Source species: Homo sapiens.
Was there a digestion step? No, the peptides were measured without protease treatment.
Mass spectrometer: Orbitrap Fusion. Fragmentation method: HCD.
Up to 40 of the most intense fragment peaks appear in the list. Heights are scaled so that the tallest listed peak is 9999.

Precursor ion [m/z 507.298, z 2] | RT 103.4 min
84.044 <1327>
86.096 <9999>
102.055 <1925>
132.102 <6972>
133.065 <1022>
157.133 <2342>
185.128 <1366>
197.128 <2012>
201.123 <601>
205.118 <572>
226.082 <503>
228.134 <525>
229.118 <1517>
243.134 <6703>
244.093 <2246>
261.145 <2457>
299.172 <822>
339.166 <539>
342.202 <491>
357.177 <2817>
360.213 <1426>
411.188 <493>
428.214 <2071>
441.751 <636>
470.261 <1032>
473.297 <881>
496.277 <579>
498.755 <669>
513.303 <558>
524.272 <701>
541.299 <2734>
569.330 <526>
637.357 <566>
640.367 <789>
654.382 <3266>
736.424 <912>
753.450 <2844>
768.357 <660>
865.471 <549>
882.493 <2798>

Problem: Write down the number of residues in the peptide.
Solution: Peptide length = 9 residues.

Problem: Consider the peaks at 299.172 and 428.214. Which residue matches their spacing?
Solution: The distance between the peaks is 129.042, which fits the residue mass of glutamate (E), 129.043.

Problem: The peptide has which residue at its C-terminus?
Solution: Leucine or isoleucine, i.e. L/I.

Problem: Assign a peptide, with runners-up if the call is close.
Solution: AINELLVEL
Estimated confidence: 0.99

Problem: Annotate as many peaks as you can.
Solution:
132.10 y(1)
261.15 y(2)
360.21 y(3)
473.30 y(4)
185.13 b(2)
299.17 b(3)
428.21 b(4)
541.30 b(5)
654.38 b(6)
753.45 b(7)
882.49 b(8)
243.13 y(2)-H2O
342.20 y(3)-H2O
411.19 b(4)-NH3
524.27 b(5)-NH3
637.36 b(6)-NH3
736.42 b(7)-NH3
865.47 b(8)-NH3
157.13 a(2)
513.30 a(5)
201.12 int. VE-CO
226.08 int. NE-H2O
228.13 int. IN
229.12 int. VE
244.09 int. NE
339.17 int. INE-H2O
357.18 int. INE
470.26 int. INEL
84.04 E-H2O immonium
86.10 L/I immonium
102.06 E immonium